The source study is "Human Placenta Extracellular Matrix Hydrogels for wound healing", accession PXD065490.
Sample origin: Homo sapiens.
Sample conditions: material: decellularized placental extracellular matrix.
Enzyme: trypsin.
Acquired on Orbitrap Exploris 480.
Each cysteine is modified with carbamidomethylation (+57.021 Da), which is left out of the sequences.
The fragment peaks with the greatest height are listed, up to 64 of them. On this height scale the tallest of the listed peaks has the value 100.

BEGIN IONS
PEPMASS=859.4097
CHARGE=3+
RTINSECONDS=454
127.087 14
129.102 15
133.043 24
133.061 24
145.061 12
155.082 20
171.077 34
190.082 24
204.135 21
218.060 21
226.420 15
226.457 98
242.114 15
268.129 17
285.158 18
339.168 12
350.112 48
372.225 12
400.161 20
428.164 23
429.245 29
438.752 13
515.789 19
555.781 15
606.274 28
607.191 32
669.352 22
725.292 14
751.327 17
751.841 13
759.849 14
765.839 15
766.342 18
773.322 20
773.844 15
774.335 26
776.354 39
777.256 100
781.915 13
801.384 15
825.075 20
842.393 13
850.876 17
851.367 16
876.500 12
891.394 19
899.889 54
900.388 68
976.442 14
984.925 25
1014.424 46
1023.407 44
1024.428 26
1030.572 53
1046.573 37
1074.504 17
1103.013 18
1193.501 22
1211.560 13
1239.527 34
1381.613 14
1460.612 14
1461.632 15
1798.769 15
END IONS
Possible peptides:
* GDRGENGSP(ox)GAPGAP(ox)GHPGPPGPVGPAGK (confidence 0.35)
Fragment matches: y2 at 204.135, y4 at 372.225, y5 at 429.245, y10 at 876.500, y10^2 at 438.752, y12 at 1030.572, y12^2 at 515.789, y15^2 at 669.352, y18^2 at 781.915, b8 at 773.322, b11 at 1014.424, b14 at 1239.527, b17^2 at 773.844, b19^2 at 850.876, b22^2 at 976.442, b24^2 at 1074.504, b25^2 at 1103.013, y1-H2O at 129.102, a2 at 145.061, int. P(ox)GA at 242.114, int. P(ox)GAP at 339.168